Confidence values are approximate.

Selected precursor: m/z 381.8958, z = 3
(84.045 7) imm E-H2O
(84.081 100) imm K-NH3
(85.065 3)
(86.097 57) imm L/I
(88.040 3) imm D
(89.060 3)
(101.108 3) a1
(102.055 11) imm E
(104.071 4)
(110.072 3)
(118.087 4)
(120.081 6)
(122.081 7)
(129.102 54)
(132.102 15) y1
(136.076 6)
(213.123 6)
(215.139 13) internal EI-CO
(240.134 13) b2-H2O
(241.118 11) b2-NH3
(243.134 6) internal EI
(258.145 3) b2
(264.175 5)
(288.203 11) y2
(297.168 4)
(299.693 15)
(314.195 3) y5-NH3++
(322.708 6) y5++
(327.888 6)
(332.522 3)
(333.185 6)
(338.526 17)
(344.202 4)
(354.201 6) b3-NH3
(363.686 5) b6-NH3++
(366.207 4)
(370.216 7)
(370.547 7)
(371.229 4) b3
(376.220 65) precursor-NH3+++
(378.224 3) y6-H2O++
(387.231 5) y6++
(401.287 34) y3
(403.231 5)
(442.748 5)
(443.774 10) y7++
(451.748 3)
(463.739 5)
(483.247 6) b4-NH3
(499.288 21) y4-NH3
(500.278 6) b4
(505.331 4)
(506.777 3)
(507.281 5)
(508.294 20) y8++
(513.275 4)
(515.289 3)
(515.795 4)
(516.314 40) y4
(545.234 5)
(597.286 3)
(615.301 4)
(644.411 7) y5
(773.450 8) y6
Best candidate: KEIEKDLRL
Probability: 0.99
Other possibilities: none
Molecular formula: C50H90N14O16
Mass error: -0.3 ppm
Matched intensity: 69%
Bond coverage: 8 of 8
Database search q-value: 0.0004
Protein match: WASH complex subunit 4 (WASHC4, Q2M389)

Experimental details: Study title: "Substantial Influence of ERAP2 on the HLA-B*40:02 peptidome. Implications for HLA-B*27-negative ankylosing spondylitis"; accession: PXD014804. Organism(s): Homo sapiens. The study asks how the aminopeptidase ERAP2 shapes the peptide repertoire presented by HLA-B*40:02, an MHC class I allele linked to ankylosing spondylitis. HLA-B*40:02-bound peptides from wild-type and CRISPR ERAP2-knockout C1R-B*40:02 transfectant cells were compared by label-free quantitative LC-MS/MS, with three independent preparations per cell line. Sample conditions: strain: HMy2.C1R transfected with HLA-B*40:02; material: B lymphoblastoid cells; extract: HLA class I-bound peptides (W6/32 immunoaffinity, acid elution). These are peptides measured without any protease digest. The instrument was Q Exactive, and the fragmentation method was HCD.